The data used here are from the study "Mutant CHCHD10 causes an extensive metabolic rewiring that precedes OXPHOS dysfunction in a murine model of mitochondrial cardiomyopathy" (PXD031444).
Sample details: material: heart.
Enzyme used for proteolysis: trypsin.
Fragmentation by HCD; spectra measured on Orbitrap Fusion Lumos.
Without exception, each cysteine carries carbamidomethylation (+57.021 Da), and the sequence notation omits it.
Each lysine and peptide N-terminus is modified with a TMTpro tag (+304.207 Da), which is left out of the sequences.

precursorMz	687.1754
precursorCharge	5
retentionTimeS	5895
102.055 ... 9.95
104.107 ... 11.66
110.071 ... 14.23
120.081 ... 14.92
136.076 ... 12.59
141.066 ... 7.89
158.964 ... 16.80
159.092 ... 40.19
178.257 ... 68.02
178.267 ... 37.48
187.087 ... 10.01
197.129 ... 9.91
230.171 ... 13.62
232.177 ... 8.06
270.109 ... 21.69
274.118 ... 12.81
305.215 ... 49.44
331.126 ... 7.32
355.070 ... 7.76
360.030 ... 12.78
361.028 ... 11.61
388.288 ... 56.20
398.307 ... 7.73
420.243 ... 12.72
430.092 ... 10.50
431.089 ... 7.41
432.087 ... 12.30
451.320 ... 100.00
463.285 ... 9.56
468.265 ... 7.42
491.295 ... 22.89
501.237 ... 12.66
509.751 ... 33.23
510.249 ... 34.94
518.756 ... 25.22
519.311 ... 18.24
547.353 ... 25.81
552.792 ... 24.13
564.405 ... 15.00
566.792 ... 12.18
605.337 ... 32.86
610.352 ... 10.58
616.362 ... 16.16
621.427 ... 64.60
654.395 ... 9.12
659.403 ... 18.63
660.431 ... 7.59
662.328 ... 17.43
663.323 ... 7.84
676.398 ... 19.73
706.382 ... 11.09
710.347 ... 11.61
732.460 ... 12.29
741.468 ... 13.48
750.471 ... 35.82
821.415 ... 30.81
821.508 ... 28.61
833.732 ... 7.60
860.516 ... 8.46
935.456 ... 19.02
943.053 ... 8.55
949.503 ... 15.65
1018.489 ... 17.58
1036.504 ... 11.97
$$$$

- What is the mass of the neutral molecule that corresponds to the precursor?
  Applying (m/z − 1.00728) × 5 yields 3430.841 Da.

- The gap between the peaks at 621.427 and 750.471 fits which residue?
  That is a gap of 129.044, so it matches glutamate (E) (residue mass 129.043).

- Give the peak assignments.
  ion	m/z
y1 +K	451.320
y2 +L	564.405
y3 +G	621.427
y4 +E	750.471
y5 +A	821.508
b1 +W	491.295
b2 +N	605.337
b3 +T	706.382
b4 +D	821.415
b5 +N	935.456
b6 +T	1036.504
y4-H2O	732.460
b6-H2O	1018.489
internal NTD	331.126
internal ENK	676.398
immonium E	102.055
immonium W	159.092
tag ion	305.215

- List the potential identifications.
  WNTDNTLGTEISWENKLAEGLK (prob. 90%)

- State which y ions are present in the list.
  y1, y2, y3, y4 and y5.